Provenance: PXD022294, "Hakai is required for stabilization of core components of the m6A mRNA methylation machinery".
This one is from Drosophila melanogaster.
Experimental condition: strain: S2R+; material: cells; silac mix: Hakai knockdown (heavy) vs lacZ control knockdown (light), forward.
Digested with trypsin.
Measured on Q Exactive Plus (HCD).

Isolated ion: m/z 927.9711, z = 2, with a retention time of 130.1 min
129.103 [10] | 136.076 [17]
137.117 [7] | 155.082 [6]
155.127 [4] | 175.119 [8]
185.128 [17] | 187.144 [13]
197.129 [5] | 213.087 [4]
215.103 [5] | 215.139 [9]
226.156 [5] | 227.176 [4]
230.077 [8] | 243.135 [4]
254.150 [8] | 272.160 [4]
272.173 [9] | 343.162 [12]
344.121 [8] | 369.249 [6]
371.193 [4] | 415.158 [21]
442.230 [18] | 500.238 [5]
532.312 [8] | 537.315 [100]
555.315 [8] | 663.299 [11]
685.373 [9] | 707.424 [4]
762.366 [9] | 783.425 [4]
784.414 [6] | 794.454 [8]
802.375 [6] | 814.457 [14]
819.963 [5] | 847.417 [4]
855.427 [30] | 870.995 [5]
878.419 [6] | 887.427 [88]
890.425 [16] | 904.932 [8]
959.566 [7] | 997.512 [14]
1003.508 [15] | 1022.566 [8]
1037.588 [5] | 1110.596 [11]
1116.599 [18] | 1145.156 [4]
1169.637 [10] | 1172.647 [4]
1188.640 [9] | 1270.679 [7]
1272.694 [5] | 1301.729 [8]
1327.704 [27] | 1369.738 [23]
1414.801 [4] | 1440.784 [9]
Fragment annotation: 537.315 (y5); 1327.704 (y13); 415.158 (b4); 1169.637 (y11); 1440.784 (y14); 272.173 (y2); 344.121 (b3); 1022.566 (y10); 794.454 (y8); 230.077 (b2); 175.119 (y1); 254.150 (int. LGT-H2O); 1270.679 (y12); 707.424 (y7); 272.160 (int. LGT)
Shortlist:
#1 DNNALGTFDLSGIPPAPR [near certain, 99%]
Modified residues: none
Error: +0.3 ppm
Residues the ladder does not order: D1-N2, D9-L10, G12-I13, P14-A16